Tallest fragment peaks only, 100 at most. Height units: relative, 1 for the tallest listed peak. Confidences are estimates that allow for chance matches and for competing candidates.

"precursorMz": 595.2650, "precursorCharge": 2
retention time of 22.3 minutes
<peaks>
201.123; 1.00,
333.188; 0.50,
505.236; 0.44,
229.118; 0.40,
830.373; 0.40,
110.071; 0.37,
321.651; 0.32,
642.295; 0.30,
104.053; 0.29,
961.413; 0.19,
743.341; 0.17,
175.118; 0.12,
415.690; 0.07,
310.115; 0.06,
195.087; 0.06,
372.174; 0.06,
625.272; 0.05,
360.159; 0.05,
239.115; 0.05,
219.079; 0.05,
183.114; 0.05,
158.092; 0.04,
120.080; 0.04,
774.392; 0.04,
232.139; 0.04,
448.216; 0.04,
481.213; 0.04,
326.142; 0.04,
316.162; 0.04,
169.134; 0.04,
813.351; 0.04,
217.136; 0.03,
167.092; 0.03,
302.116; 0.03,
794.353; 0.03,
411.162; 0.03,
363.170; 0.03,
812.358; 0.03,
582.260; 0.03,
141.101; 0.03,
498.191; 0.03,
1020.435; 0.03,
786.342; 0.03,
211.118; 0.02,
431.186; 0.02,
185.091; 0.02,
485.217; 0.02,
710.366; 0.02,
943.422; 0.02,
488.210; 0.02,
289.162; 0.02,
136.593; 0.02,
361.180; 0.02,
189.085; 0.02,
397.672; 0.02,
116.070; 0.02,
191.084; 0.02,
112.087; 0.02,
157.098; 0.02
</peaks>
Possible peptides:
- DLMSTHGDTGR | secure, 99%
Chemical formula: C46H76N16O19S | Bonds covered: 9 of 10 | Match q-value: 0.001 | Order taken from the database: D1-L2
What each peak is: 104.05 -> M immonium, 110.07 -> H immonium, 112.09 -> R-NH3 immonium, 158.09 -> y(1)-NH3, 167.09 -> internal HG-CO, 175.12 -> y(1), 189.09 -> internal ST, 191.08 -> internal MS-CO, 195.09 -> internal HG, 201.12 -> a(2), 211.12 -> internal TH-CO, 219.08 -> internal MS, 229.12 -> b(2), 232.14 -> y(2), 239.12 -> internal TH, 310.12 -> internal HGD, 316.16 -> y(3)-NH3, 321.65 -> y(6) 2+, 326.14 -> internal STH, 333.19 -> y(3), 360.16 -> b(3), 363.17 -> y(7)-H2O 2+, 372.17 -> y(7) 2+, 411.16 -> internal THGD, 415.69 -> y(8) 2+, 431.19 -> y(4)-NH3, 448.22 -> y(4), 481.21 -> y(9) 2+, 488.21 -> y(5)-NH3, 505.24 -> y(5), 625.27 -> y(6)-NH3, 642.30 -> y(6), 743.34 -> y(7), 812.36 -> y(8)-H2O, 813.35 -> y(8)-NH3, 830.37 -> y(8), 961.41 -> y(9)

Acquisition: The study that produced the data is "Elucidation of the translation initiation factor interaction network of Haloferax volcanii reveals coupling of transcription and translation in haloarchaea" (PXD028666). This sample is of Haloferax volcanii origin. Sample conditions: material: cytoplasmic extract, nickel affinity eluate; extract: His6-tag co-affinity isolation, tryptic digest. The protease here was trypsin. MS/MS on LTQ Orbitrap Velos, fragmentation by HCD.